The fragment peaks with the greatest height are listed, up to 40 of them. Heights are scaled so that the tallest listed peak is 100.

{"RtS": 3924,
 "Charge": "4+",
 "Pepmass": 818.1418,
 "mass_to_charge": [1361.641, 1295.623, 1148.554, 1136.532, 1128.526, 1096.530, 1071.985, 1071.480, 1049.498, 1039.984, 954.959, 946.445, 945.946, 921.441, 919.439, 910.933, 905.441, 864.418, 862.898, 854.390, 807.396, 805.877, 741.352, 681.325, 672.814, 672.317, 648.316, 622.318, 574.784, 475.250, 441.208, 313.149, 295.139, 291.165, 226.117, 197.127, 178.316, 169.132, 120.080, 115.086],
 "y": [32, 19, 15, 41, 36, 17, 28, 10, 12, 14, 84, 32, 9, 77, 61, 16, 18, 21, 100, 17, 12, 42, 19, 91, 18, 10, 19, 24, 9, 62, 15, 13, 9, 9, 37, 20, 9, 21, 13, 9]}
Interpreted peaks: 291.165 y3 | 475.250 y5 | 622.318 y6 | 807.396 y8 | 864.418 y9 | 921.441 y10 | 1049.498 y11 | 1136.532 y12 | 1361.641 y14 | 681.325 y14++ | 1148.554 b11 | 574.784 b11++ | 1295.623 b12 | 648.316 b12++ | 741.352 b13++ | 805.877 b14++ | 862.898 b15++ | 919.439 b16++ | 954.959 b17++ | 672.317 y14-H2O++ | 672.814 y14-NH3++ | 854.390 b15-NH3++ | 910.933 b16-NH3++ | 945.946 b17-H2O++ | 226.117 int. PQ | 295.139 int. PQS-H2O | 313.149 int. PQS | 441.208 int. PQSQ | 120.080 F immonium
Matches:
#1 FNGGGHINHTLFWENLAPQSQGGGQFPSSGK: secure
Calculated mass: 3268.5439 Da | Mass error: -1.8 ppm | Intensity explained: 81%

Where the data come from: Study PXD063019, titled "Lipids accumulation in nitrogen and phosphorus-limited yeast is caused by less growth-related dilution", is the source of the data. Species in the dataset: Yarrowia lipolytica and Rhodotorula toruloides. Conditions of this sample: strain: IFO0880; material: cells; method: label-free data-dependent acquisition, Orbitrap Fusion Lumos. Proteolytic enzyme: trypsin. Fragmentation was done with HCD.